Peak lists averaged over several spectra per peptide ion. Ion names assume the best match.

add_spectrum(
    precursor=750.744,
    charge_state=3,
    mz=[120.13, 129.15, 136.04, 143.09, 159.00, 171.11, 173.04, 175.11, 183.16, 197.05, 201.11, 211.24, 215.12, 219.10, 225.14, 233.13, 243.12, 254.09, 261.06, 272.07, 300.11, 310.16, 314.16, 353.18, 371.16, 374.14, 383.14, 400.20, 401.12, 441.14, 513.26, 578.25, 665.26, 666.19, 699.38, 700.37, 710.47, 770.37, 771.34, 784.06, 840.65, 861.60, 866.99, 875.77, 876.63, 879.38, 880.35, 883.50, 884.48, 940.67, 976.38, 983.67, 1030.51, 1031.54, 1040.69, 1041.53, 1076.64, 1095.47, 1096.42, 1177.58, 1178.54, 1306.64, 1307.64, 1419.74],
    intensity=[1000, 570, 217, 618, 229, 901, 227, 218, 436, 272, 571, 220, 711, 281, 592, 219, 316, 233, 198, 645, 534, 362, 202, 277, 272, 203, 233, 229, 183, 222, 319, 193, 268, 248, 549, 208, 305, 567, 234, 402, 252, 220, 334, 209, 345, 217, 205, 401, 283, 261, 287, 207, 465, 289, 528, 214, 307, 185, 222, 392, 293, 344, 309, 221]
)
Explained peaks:
ion	m/z
y_1	175.11
y_2	272.07
y_3	400.20
y_4	513.26
y_6	699.38
y_7	770.37
y_8	883.50
y_9	1030.51
y_10	1177.58
y_11	1306.64
y_12	1419.74
y_12++	710.47
y_13++	784.06
y_14++	840.65
y_15++	875.77
y_16++	940.67
y_17++	976.38
y_18++	1040.69
b_2	171.11
b_3	300.11
b_4	371.16
y_2-H2O	254.09
y_3-NH3	383.14
b_4-H2O	353.18
a_2	143.09
immonium F	120.13
y_6 iso1	700.37
y_7 iso1	771.34
y_8 iso1	884.48
y_9 iso1	1031.54
y_10 iso1	1178.54
y_11 iso1	1307.64
ID: VAEAEALFLEFFLAGEIKPR
Confidence in the match: almost certain, 99%
Modified residues: none | Calculated mass: 2249.2096 Da | Matched intensity: 57% | Bond coverage: 17 of 19 | From protein: Pentatricopeptide repeat-containing protein CRP1, chloroplastic (CRP1, A0A1D6IEG9) | Residues: 279-298 | Species: Zea mays | Order not fixed by the main ion series: V1-A2, G15-E16

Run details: Sample organism: Zea mays. Fragmentation = HCD. The fragment scans are low resolution (about ±0.5 m/z).